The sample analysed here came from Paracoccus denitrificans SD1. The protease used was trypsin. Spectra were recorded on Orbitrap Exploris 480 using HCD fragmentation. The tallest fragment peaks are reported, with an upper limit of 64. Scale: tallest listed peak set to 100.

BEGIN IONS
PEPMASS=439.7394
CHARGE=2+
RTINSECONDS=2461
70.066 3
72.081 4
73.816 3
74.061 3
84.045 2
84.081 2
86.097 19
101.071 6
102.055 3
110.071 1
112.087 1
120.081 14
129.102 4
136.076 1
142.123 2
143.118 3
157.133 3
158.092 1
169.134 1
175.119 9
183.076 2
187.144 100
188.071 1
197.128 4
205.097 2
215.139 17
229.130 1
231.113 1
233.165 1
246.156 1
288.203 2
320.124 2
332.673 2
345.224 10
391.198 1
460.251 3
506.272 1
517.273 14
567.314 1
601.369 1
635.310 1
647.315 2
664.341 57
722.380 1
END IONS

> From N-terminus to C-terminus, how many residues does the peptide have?
Residues: 8.

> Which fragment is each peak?
y1 +R 175.119, y2 +A 246.156, y3 +V 345.224, y4 +D 460.251, y5 +G 517.273, y6 +F 664.341, y6^2+ 332.673, b2 +TI 215.139, y1-NH3 158.092, y2-NH3 229.130, y6-NH3 647.315, b2-H2O 197.128, a1 74.061, a2 187.144, FG internal 205.097, FGD internal 320.124, imm. V 72.081, imm. L/I 86.097, imm. R-NH3 112.087, imm. F 120.081

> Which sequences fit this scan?
- TIFGDVAR [99%]

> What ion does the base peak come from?
The ion a2 gives the peak at m/z 187.144; it corresponds to the first 2 residues (TI), charge 1+, minus CO.

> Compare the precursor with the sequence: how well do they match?
theoretical_mz=439.7402; error=-1.7 ppm.

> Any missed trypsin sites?
No missed sites.